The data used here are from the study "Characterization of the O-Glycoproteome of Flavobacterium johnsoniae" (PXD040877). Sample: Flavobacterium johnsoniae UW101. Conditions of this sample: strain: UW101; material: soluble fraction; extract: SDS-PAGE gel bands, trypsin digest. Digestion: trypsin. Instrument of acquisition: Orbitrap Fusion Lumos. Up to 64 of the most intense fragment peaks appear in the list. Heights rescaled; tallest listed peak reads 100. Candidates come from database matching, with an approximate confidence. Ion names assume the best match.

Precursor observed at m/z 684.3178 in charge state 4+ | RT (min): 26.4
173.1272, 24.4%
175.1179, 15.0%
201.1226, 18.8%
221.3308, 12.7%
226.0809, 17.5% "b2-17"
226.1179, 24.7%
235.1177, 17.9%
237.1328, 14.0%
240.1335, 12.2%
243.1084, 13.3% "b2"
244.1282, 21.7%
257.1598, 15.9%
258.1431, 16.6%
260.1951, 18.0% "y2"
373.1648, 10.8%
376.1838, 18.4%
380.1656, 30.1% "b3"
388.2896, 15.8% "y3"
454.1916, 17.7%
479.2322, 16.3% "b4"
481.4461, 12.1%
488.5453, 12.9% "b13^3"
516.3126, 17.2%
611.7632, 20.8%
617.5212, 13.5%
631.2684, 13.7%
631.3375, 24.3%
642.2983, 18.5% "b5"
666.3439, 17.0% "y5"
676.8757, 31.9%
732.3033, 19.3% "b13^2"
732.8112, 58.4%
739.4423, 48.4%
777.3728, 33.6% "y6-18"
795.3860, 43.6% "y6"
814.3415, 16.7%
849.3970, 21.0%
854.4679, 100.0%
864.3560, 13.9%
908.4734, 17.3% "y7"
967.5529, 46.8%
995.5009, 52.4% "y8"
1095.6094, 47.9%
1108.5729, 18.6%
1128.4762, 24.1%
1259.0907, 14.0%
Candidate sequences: {"NQHVYHGGNFHGDYISLEM(diox)DKLK": "75%"}
Measured neutral mass: 2733.242 Da